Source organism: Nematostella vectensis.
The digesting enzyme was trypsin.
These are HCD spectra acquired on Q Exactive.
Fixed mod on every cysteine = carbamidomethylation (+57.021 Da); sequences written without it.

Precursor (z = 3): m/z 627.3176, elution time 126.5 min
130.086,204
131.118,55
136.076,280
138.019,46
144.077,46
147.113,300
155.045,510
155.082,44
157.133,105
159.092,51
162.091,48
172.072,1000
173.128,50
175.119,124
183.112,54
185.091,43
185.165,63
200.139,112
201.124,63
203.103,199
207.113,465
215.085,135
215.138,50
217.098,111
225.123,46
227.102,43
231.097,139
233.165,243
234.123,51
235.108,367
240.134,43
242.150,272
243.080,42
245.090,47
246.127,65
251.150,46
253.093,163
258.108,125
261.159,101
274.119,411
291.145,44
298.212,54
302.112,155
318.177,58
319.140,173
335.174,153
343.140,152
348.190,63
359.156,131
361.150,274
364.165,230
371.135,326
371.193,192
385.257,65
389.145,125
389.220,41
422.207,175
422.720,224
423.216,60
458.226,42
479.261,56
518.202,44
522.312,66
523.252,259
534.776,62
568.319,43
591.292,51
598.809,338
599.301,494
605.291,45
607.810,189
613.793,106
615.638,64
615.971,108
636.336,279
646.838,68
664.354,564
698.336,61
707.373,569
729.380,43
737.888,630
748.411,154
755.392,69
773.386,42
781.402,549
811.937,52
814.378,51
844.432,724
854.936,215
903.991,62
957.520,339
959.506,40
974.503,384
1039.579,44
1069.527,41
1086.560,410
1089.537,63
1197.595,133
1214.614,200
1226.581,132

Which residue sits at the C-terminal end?
Lysine, symbol K.

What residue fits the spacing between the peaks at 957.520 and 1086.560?
gap=129.040; residue=glutamate (E); residue mass=129.043

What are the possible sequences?
GNFSFLQELHALTSGMK
Estimated probability: 0.99

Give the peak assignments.
- b2, 172.072
- y8, 844.432
- y13++, 737.888
- y7, 707.373
- y12++, 664.354
- y14++, 781.402
- b2-NH3, 155.045
- y11-NH3++, 599.301
- FS-CO internal, 207.113
- y10, 1086.560
- FS internal, 235.108
- y9, 957.520
- y11-H2O++, 598.809
- y1, 147.113
- y6, 636.336
- LQ internal, 242.150
- y5, 523.252
- FL-CO internal, 233.165
- y8++, 422.720
- y15++, 854.936
- y1-NH3, 130.086
- y11, 1214.614
- LQE internal, 371.193
- y11++, 607.810
- y4, 422.207
- b3, 319.140
- b3-NH3, 302.112
- y3, 335.174
- y11-NH3, 1197.595
- b11-H2O, 1226.581
- QE internal, 258.108
- b4-NH3, 389.145
- FS-H2O internal, 217.098
- b11-H2O++, 613.793
- FL internal, 261.159
- SFL internal, 348.190
- y10-H2O++, 534.776
- y9++, 479.261
- LT internal, 215.138
- a2, 144.077
- LH internal, 251.150
- a3, 291.145
- y13-NH3++, 729.380
- b14++, 773.386
- FLQ internal, 389.220
- y10-NH3, 1069.527

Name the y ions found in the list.
y1, y3, y4, y5, y6, y7, y8, y9, y10, y11, y12, y13, y14 and y15.

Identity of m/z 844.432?
The signal at m/z 844.432 is annotated y8: the last 8 residues (HALTSGMK), charge 1+.

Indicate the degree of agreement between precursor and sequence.
m/z (calc) = 627.3172; error = +0.6 ppm.